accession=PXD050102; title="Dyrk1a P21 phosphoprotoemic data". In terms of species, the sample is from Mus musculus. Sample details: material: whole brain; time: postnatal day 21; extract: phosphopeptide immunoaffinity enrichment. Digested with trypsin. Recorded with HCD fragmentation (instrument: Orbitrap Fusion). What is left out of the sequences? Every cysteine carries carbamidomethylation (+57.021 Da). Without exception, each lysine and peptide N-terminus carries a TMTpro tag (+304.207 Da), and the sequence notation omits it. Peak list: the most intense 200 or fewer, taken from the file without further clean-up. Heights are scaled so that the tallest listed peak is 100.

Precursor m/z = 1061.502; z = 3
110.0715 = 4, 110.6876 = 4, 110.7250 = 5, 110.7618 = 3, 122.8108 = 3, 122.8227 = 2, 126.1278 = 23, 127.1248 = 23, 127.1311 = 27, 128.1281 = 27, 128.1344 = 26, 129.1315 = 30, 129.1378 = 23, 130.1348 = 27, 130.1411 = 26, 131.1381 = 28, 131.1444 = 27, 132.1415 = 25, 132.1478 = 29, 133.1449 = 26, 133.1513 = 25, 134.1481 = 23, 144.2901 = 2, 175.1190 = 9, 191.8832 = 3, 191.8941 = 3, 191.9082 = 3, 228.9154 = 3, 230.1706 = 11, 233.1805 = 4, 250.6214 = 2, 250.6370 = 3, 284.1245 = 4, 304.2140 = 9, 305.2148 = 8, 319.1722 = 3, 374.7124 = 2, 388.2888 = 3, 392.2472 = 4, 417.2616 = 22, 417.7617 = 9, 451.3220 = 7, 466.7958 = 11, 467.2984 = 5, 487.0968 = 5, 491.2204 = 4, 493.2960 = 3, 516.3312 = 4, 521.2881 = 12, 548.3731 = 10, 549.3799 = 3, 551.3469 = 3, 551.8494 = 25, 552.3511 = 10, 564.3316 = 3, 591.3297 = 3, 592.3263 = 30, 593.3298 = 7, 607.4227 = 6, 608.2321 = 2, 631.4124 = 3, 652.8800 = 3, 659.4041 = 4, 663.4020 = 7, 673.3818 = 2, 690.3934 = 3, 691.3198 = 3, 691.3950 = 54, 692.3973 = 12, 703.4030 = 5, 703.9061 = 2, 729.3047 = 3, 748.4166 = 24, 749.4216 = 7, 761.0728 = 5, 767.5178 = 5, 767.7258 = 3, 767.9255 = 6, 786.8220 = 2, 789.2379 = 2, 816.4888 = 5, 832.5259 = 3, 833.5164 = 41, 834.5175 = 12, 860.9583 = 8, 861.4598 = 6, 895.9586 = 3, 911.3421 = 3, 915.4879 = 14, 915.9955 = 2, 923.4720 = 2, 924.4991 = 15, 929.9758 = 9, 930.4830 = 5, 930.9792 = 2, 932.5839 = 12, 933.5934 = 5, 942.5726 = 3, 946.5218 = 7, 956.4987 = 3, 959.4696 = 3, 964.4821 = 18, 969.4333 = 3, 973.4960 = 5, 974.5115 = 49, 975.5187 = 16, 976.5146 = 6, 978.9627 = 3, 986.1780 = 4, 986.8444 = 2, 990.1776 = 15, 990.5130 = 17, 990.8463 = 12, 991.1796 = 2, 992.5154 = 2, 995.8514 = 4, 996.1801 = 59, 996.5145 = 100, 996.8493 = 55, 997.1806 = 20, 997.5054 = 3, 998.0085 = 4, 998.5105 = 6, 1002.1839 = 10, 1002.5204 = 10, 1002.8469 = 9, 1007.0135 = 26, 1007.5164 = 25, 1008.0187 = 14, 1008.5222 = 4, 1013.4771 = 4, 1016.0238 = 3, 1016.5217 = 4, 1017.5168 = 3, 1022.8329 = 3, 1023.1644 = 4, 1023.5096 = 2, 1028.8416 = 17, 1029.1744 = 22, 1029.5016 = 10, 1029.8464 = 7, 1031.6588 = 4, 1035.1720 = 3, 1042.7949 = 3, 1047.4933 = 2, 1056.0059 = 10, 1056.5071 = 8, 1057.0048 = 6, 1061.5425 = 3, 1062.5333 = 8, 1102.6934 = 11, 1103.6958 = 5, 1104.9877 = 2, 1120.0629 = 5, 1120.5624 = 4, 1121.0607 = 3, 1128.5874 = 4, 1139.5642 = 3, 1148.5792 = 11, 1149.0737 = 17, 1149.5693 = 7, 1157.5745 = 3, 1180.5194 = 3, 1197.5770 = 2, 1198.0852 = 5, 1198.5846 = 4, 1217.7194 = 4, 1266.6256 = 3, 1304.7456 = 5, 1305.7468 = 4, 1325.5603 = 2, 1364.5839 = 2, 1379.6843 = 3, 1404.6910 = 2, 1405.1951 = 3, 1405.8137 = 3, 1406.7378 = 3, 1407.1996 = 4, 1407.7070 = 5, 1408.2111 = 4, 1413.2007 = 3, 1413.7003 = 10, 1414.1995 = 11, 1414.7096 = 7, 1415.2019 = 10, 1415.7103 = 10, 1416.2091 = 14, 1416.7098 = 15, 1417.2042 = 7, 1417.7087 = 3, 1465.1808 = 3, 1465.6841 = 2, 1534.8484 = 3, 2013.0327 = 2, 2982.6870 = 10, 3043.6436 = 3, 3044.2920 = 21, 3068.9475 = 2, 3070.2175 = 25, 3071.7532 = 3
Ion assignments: y1 +R (175.1190); y2 +K (607.4227); y2^2 (304.2140); y4 +PE (833.5164); y4^2 (417.2616); y5 +V (932.5839); y5^2 (466.7958); y6 +V (1031.6588); y6^2 (516.3312); y7 +A (1102.6934); y7^2 (551.8494); y8 +D (1217.7194); y9 +S (1304.7456); y9^2 (652.8800); y10^2 +T (703.4030); y11 +E (1534.8484); y11^2 (767.9255); y13^2 +GE (860.9583); y17^2 (1104.9877); b1 +S (392.2472); b2 +E (521.2881); b3 +A (592.3263); b4 +V (691.3950); b5 +G (748.4166); b7 +PE (974.5115); b9 +PG (1128.5874); y4-NH3 (816.4888); y15-H3PO4^2 (978.9627); y17-H3PO4^2 (1056.0059); b4-H2O (673.3818); b7-H2O (956.4987); a2 (493.2960); a3 (564.3316); a4 (663.4020); a7 (946.5218); p-H3PO4^3 (1028.8416); internal GPE (284.1245); internal PEK (659.4041); cleaved tag (305.2148); reporter (126.1278); reporter (127.1248); reporter (127.1311); reporter (128.1281); reporter (128.1344); reporter (129.1315); reporter (129.1378); reporter (130.1348); reporter (130.1411); reporter (131.1381); reporter (131.1444); reporter (132.1415); reporter (132.1478); reporter (133.1449); reporter (133.1513); reporter (134.1481); y4^2 iso1 (417.7617); y5^2 iso1 (467.2984); y7^2 iso1 (552.3511); b3 iso1 (593.3298); b4 iso1 (692.3973); y10^2 iso1 (703.9061); b5 iso1 (749.4216); y4 iso1 (834.5175); y13^2 iso1 (861.4598); y5 iso1 (933.5934); b7 iso1 (975.5187); b7 iso2 (976.5146); p-H3PO4^3 iso1 (1029.1744); p-H3PO4^3 iso2 (1029.5016); y17-H3PO4^2 iso1 (1056.5071); y17-H3PO4^2 iso2 (1057.0048); y7 iso1 (1103.6958); y9 iso1 (1305.7468)
Suggested sequence: SEAVGPEPGS(ph)S(ph)GEETSDAVVPEKR [99%]
PTMs: phosphorylation on S10 and phosphorylation on S11
Formula: C115[13C]14H212N30[15N]4O54P2
Intensity explained: 52%
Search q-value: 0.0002
Residues the ladder does not order: P6-E7, P8-G9, G12-E13, P21-E22